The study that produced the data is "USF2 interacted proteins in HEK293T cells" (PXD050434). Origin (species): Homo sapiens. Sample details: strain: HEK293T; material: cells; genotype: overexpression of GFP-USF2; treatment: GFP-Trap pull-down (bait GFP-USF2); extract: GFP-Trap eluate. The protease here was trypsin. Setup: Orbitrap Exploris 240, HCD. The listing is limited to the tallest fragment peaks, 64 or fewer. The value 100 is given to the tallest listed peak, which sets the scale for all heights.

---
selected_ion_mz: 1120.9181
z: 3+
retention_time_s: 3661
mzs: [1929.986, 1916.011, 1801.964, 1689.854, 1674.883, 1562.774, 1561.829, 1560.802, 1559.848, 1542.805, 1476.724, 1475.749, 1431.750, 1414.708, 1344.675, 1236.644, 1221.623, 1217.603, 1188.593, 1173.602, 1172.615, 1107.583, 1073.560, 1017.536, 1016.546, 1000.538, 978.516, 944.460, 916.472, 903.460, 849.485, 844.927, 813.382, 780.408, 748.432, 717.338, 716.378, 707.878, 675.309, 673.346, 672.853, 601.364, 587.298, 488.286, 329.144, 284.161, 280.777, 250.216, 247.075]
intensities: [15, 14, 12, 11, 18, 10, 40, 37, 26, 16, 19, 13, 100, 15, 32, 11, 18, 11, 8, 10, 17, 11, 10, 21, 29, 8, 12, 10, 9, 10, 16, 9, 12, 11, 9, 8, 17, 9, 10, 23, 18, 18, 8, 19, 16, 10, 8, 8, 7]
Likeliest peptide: KTSLLDNMIGVGDMVLLEPLNEETFINNLK [0.99]
Modifications: none
Error: -1.0 ppm
Intensity explained: 58%
Order taken from the database: K1-M8, G12-D13, V15-L17, P19-L20, N27-K30
Assigned peaks:
y4	488.286
y5	601.364
y6	748.432
y7	849.485
y8	978.516
y9	1107.583
y10	1221.623
y12	1431.750
y12 2+	716.378
y13	1560.802
b8	903.460
b9	1016.546
b10	1073.560
b11	1172.615
b13	1344.675
b13 2+	672.853
b14	1475.749
b18	1929.986
y12-NH3	1414.708
y12-NH3 2+	707.878
y13-H2O	1542.805
y17-NH3 2+	1000.538
internal-DM	247.075
internal-GVGD	329.144